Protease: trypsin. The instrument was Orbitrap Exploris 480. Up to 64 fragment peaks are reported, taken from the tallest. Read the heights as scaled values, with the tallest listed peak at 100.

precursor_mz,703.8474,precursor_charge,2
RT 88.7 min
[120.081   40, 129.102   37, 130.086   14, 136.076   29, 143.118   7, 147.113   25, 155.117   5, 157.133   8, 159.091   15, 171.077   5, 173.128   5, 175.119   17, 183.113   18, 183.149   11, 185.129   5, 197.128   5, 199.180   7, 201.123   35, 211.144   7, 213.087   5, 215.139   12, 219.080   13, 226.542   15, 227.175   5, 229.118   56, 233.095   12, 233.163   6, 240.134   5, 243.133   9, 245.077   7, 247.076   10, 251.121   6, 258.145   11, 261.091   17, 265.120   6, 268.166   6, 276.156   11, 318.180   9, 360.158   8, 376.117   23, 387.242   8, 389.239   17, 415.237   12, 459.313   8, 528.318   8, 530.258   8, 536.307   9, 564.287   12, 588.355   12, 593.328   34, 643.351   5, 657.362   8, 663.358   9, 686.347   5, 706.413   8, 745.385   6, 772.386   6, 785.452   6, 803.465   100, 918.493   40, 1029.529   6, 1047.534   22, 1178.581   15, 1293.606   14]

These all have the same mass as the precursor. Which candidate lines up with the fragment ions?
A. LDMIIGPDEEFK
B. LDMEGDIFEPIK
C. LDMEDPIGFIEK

Choose C, LDMEDPIGFIEK. Matches among the b and y ions: 7 for A, 7 for B and 13 for C.

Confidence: 99%
Labelled peaks: y7 (803.465) | b2 (229.118) | immonium F (120.081) | y8 (918.493) | y1-H2O (129.102) | a2 (201.123) | y5 (593.328) | y1 (147.113) | int DME (376.117) | y9 (1047.534) | int ME (261.091) | y3 (389.239) | y10 (1178.581) | y1-NH3 (130.086) | y11 (1293.606) | int DM-CO (219.080) | int ME-CO (233.095) | int PIGF (415.237) | int IE-CO (215.139) | y2 (276.156) | int PI-CO (183.149) | y2-H2O (258.145) | int DM (247.076) | y4 (536.307) | int IE (243.133) | int IGF (318.180) | b3 (360.158) | y6 (706.413) | int PIGFIE (657.362) | int PIGFI (528.318) | int ED (245.077) | int PI (211.144) | int PIG (268.166) | y9-H2O (1029.529) | y7-H2O (785.452) | int DP (213.087)